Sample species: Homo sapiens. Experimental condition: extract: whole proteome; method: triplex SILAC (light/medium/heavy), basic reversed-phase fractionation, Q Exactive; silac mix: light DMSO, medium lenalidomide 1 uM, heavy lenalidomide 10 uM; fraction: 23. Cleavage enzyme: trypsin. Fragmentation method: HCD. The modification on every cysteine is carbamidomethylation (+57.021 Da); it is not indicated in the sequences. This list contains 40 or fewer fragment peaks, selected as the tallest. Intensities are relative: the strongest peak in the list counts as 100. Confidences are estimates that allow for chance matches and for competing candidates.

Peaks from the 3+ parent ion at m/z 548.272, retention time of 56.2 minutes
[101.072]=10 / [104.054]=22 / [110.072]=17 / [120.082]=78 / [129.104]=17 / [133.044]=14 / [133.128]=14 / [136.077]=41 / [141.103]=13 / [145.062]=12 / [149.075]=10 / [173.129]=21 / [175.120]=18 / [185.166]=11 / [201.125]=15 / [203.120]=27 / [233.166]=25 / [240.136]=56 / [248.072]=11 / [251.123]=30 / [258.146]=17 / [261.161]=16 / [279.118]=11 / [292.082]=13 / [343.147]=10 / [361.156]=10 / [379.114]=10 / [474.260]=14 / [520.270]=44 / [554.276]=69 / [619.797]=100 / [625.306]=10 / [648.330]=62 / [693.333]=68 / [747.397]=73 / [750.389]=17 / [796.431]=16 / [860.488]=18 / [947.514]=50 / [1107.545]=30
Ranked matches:
1) GSLFMCSIVQGCKR, probability 99%
Modifications: only the fixed ones
Monoisotopic mass: 1641.7789 Da
Explained intensity: 83%
Bonds covered: 10 of 13
From protein: E3 ubiquitin-protein ligase Hakai (CBLL1, Q75N03)
Protein positions: 161-174
Residues the ladder does not order: G1-S2, G11-K13
Ions assigned:
y1	175.120
y4	520.270
y5	648.330
y6	747.397
y7	860.488
y8	947.514
y8²⁺	474.260
y9	1107.545
y9²⁺	554.276
y10²⁺	619.797
y11²⁺	693.333
b2	145.062
b3	258.146
b3-H2O	240.136
int(SL-CO)	173.129
int(SL)	201.125
int(LF-CO)	233.166
int(CS)	248.072
int(FM-CO)	251.123
int(LF)	261.161
int(FM)	279.118
int(MC)	292.082
int(CSI-H2O)	343.147
int(CSI)	361.156
int(MCS)	379.114
Imm-Q	101.072
Imm-M	104.054
Imm-F	120.082
Imm-C(cam)	133.044